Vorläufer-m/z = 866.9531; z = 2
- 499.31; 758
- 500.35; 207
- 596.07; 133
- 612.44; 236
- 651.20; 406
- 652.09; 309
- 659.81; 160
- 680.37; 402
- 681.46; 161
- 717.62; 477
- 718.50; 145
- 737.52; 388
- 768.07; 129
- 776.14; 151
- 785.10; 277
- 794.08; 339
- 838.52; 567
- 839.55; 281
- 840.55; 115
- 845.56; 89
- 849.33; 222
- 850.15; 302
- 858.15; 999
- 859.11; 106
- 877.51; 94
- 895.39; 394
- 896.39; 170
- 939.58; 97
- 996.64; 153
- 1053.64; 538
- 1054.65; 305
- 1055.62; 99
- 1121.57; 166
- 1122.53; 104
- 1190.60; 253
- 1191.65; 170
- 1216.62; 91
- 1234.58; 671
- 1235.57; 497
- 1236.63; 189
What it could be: {"WIDQHGGTPEIPAALK": "99%"}
Chemical formula: C79H121N21O23
Calculated mass: 1731.8944 Da
Mass error: -1.6 ppm
Share of listed intensity explained: 78%
Bonds covered: 10 of 15
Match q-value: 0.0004
Measured neutral mass: 1731.892 Da
Annotation: {"y5": 499.31, "y6": 612.44, "y8": 838.52, "y9": 939.58, "y10": 996.64, "y11": 1053.64, "y12": 1190.60, "y12++": 596.07, "y13++": 659.81, "y14++": 717.62, "b5": 680.37, "b8": 895.39, "b10": 1121.57, "b11": 1234.58, "b15++": 794.08, "b8-H2O": 877.51, "b11-H2O": 1216.62, "b14++ or b6": 737.52, "p-H2O++": 858.15, "y5 13C": 500.35, "b5 13C": 681.46, "y8 13C": 839.55, "b8 13C": 896.39, "y11 13C": 1054.65, "b10 13C": 1122.53, "y12 13C": 1191.65, "b11 13C": 1235.57}

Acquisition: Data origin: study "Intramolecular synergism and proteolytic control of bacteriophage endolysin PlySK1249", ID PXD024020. Species listed for the study: Streptococcus agalactiae FSL S3-026 and Streptococcus dysgalactiae subsp. equisimilis SK1249. The study examines how the multidomain architecture of the Streptococcus dysgalactiae phage endolysin PlySK1249 (amidase, LysM binding and CHAP endopeptidase domains) contributes to lysis and how host cell wall proteases cleave it. LC-MS/MS was used for three purposes: peptidoglycan digests from the full enzyme and truncated constructs, gel bands of proteolysed endolysin, and size-exclusion fractions of a cell wall protein extract, to identify the proteases. Peptidoglycan digests were filtered (5 kDa) and C18-desalted; gel bands and FASP-digested fractions were trypsin-digested. Nano-LC C18 reversed phase, data-dependent HCD on Q Exactive Plus or Orbitrap Fusion. Proteins were proteolysed with trypsin. The fragment scans are low resolution (about ±0.5 m/z).